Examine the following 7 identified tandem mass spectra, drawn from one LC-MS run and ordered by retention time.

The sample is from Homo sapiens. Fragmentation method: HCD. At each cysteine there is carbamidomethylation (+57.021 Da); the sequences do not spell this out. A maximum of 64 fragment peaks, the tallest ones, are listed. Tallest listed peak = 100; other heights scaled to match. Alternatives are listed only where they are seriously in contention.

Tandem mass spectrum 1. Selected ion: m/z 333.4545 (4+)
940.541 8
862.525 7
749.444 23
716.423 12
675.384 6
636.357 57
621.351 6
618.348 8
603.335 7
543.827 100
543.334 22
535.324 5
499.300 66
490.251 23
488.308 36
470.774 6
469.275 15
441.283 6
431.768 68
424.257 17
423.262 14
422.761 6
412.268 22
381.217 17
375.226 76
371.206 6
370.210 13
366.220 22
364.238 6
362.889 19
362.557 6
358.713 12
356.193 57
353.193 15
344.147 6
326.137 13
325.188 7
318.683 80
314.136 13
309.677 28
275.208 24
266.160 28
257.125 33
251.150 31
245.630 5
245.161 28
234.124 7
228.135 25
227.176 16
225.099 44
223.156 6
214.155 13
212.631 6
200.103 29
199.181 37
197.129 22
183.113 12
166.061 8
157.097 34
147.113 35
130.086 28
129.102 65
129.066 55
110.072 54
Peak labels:
mz,ion
147.113,y1
275.208,y2
412.268,y3
499.300,y4
636.357,y5
318.683,y5++
749.444,y6
375.226,y6++
862.525,y7
431.768,y7++
488.308,y8++
157.097,b2
228.135,b3
356.193,b4
469.275,b5
130.086,y1-NH3
618.348,y5-H2O
309.677,y5-H2O++
366.220,y6-H2O++
422.761,y7-H2O++
543.334,y9-H2O++
543.827,y9-NH3++
129.102,a2
441.283,a5
129.066,int. GA
199.181,int. IL-CO
200.103,int. AQ
223.156,int. LH-CO
225.099,int. HS
227.176,int. IL
251.150,int. LH
257.125,int. GAQ
266.160,int. HK
353.193,int. SHK
370.210,int. GAQI
490.251,int. HSHK
110.072,immonium H
Peptide candidates:
1) VGAQILLHSHKK, 99%
Chemical formula: C60H103N19O15
Monoisotopic mass: 1329.7881 Da
Cleavages seen: 10 of 11
Protein's organism: Homo sapiens
Precursor neutral mass: 1329.789 Da
Order not shown by the fragments: V1-G2

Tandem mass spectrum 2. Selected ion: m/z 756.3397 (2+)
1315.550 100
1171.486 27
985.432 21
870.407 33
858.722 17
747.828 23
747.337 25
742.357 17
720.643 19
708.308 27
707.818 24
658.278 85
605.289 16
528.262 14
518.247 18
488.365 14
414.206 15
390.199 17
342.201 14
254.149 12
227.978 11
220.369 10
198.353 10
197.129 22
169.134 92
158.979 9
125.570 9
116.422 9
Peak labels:
mz,ion
390.199,y3
605.289,y5
870.407,y8
985.432,y9
1171.486,y11
1315.550,y13
658.278,y13++
707.818,y14++
197.129,b2
254.149,b3
169.134,a2
747.337,p-H2O++
747.828,p-NH3++
Peptide candidates:
1) PVGSADDGAHSQNEK, 99%
Chemical formula: C60H94N20O26
Monoisotopic mass: 1510.6648 Da
Cleavages seen: 8 of 14
Protein's organism: Homo sapiens
Precursor neutral mass: 1510.665 Da
Order not shown by the fragments: A5-D6, G8-H10, S11-Q12, N13-K15

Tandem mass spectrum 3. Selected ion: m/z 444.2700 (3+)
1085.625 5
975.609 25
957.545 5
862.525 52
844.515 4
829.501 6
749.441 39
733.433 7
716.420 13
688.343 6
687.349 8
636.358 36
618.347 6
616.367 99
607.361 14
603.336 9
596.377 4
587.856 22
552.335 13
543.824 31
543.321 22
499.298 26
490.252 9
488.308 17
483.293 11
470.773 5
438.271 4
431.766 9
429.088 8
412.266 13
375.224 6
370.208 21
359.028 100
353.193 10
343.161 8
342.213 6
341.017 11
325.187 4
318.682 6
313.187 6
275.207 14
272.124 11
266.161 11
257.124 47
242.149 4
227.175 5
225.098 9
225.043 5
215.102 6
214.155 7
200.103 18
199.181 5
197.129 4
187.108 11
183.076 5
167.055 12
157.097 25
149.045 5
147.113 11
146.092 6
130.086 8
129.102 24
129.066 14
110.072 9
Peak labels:
mz,ion
147.113,y1
275.207,y2
412.266,y3
499.298,y4
636.358,y5
318.682,y5++
749.441,y6
375.224,y6++
862.525,y7
431.766,y7++
975.609,y8
488.308,y8++
552.335,y9++
587.856,y10++
616.367,y11++
157.097,b2
130.086,y1-NH3
618.347,y5-H2O
844.515,y7-H2O
543.824,y9-NH3++
607.361,y11-H2O++
129.102,a2
438.271,p-H2O+++
129.066,int. GA
199.181,int. IL-CO
200.103,int. AQ
214.155,int. QI-CO
225.098,int. HS
227.175,int. IL
242.149,int. QI
257.124,int. GAQ
266.161,int. HK
313.187,int. AQI
353.193,int. SHK
370.208,int. GAQI
490.252,int. HSHK
110.072,immonium H
Peptide candidates:
1) VGAQILLHSHKK, 99%
Chemical formula: C60H103N19O15
Monoisotopic mass: 1329.7881 Da
Cleavages seen: 11 of 11
Protein's organism: Homo sapiens
Precursor neutral mass: 1329.788 Da
Order not shown by the fragments: none

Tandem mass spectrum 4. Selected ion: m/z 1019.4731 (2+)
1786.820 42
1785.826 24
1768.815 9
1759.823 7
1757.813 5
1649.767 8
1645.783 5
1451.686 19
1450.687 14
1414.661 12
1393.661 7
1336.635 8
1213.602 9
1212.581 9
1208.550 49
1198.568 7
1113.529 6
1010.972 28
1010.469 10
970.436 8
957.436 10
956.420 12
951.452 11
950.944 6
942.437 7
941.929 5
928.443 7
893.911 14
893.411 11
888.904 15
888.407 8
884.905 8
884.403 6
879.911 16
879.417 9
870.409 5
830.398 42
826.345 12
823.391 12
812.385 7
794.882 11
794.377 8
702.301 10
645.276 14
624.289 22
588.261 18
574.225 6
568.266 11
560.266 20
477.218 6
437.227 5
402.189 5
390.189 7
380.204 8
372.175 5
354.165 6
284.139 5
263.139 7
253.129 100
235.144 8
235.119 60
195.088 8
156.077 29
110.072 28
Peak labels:
mz,ion
156.077,y1
253.129,y2
390.189,y3
477.218,y4
624.289,y5
826.345,y7
1208.550,y10
1336.635,y11
1393.661,y12
1450.687,y13
794.377,y14++
888.407,y16++
263.139,b2
588.261,b5
645.276,b6
702.301,b7
830.398,b8
1113.529,b10
1212.581,b11
1414.661,b13
1785.826,b16
893.411,b16++
941.929,b17++
235.119,y2-H2O
372.175,y3-H2O
1757.813,y16-H2O
812.385,b8-H2O
1768.815,b16-NH3
884.403,b16-H2O++
884.905,b16-NH3++
235.144,a2
560.266,a5
1010.469,p-H2O++
1010.972,p-NH3++
195.088,int. GH
284.139,int. PW
380.204,int. HGGK
110.072,immonium H
794.882,y14++ M+1
888.904,y16++ M+1
893.911,b16++ M+1
942.437,b17++ M+1
1451.686,y13 M+1
1786.820,b16 M+1
Peptide candidates:
1) VYMGHGGKPWVSDFSHPH, 99%
Chemical formula: C94H128N26O24S
Monoisotopic mass: 2036.9316 Da
Cleavages seen: 13 of 17
Protein's organism: Homo sapiens
Precursor neutral mass: 2036.932 Da
Order not shown by the fragments: V1-Y2, M3-G4, P9-W10, S12-D13

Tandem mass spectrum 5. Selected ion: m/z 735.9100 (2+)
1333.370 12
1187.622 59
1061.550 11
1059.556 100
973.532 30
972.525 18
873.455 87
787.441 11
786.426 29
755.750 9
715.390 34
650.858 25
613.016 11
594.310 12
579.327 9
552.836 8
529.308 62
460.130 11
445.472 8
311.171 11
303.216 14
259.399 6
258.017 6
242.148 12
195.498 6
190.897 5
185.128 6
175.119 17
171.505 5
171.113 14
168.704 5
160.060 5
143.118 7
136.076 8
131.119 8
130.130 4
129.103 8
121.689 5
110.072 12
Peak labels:
mz,ion
175.119,y1
303.216,y2
529.308,y4
715.390,y5
786.426,y6
873.455,y7
972.525,y8
1059.556,y9
1187.622,y10
594.310,y10++
650.858,y11++
171.113,b2
143.118,a2
185.128,int. AI
242.148,int. IQ
Peptide candidates:
1) VAIQSVSAWPEKR, 99%
Chemical formula: C66H107N19O19
Monoisotopic mass: 1469.7991 Da
Cleavages seen: 10 of 12
Protein's organism: Homo sapiens
Precursor neutral mass: 1469.805 Da
Order not shown by the fragments: V1-A2, P10-E11

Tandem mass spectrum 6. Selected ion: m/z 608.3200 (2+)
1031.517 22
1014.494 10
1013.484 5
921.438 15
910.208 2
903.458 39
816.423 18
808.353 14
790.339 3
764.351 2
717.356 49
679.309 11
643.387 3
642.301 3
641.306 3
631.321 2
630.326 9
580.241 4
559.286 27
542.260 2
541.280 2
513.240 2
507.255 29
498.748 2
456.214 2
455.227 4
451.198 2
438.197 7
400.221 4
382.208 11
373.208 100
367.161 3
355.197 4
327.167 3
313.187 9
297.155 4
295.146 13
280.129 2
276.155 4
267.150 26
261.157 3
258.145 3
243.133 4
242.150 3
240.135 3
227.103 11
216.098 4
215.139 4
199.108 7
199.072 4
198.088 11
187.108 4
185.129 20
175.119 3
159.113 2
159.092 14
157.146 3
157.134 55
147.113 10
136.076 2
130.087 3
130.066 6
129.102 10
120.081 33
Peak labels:
mz,ion
147.113,y1
276.155,y2
373.208,y3
559.286,y4
630.326,y5
717.356,y6
816.423,y7
903.458,y8
1031.517,y9
185.129,b2
313.187,b3
400.221,b4
129.102,y1-H2O
130.087,y1-NH3
258.145,y2-H2O
355.197,y3-H2O
541.280,y4-H2O
542.260,y4-NH3
1014.494,y9-NH3
507.255,y9-H2O++
382.208,b4-H2O
157.134,a2
159.113,int. SV-CO
187.108,int. SV
198.088,int. QS-H2O
199.108,int. PE-CO
216.098,int. QS
227.103,int. PE
242.150,int. IQ
159.092,immonium W
Peptide candidates:
1) AIQSVSAWPEK, 99%
Chemical formula: C55H86N14O17
Monoisotopic mass: 1214.6295 Da
Cleavages seen: 9 of 10
Protein's organism: Homo sapiens
Precursor neutral mass: 1214.625 Da
Order not shown by the fragments: A1-I2

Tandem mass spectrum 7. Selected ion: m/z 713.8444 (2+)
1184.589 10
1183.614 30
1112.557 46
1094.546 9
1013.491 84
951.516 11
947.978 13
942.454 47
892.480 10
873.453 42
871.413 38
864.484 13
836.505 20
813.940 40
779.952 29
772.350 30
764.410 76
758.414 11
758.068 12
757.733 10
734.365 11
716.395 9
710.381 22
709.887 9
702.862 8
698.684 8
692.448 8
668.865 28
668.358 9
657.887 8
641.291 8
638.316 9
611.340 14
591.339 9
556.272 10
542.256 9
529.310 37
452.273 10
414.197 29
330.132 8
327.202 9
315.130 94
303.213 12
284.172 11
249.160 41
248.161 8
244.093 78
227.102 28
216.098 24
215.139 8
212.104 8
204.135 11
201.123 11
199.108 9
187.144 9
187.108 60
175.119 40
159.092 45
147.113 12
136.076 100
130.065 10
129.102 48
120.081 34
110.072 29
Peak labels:
mz,ion
147.113,y1
284.172,y2
542.256,y4
772.350,y6
871.413,y7
942.454,y8
1013.491,y9
1112.557,y10
244.093,b2
315.130,b3
414.197,b4
556.272,b6
129.102,y1-H2O
1094.546,y10-H2O
638.316,b7-NH3
216.098,a2
110.072,immonium H
Peptide candidates:
1) NEAVAAVTEEEHK, 99%
Chemical formula: C59H95N17O24
Monoisotopic mass: 1425.6736 Da
Cleavages seen: 9 of 12
Protein's organism: Homo sapiens
Precursor neutral mass: 1425.674 Da
Order not shown by the fragments: N1-E2, T8-E9